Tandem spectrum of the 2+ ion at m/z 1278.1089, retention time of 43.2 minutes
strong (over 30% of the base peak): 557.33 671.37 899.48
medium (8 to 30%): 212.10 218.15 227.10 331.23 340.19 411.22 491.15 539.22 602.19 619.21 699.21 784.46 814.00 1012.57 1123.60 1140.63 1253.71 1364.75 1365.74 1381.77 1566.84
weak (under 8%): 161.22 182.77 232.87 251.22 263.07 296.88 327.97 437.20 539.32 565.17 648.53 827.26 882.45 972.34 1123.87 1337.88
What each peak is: 218.15 [y2+], 331.23 [y3+], 557.33 [y5+], 671.37 [y6+], 784.46 [y7+], 899.48 [y8+], 1012.57 [y9+], 1140.63 [y10+], 1253.71 [y11+], 1381.77 [y12+], 1566.84 [y14+], 263.07 [b2+], 491.15 [b4+], 619.21 [b5+], 539.32 [y5-H2O+], 882.45 [y8-NH3+], 1123.60 [y10-NH3+], 1364.75 [y12-NH3+], 602.19 [b5-NH3+], 972.34 [b8-NH3+], 212.10 [int(NP)], 227.10 [int(PE)], 340.19 [int(PEI)], 411.22 [int(PEIA)]
Best candidate: M(+15.99)DNNQNQQGQQLQIDLNPEIAK
How sure: very strong, 99%
Modifications: oxidation on M1 | Molecular formula: C104H171N33O40S | Calculated mass: 2554.2082 Da | Precursor mass error: -1.9 ppm | Share of listed intensity explained: 78% | Neutral mass: 2554.203 Da | Stretches of unproven order: M1-D2, N6-Q8, G9-Q10, P18-E19, A21-K22

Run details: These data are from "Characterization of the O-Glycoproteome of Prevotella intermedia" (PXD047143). Source species: Prevotella intermedia ATCC 25611 = DSM 20706. Recorded for this sample: strain: ATCC 25611. The peptides come from proteins digested with trypsin. The instrument in this experiment was Orbitrap Fusion Lumos.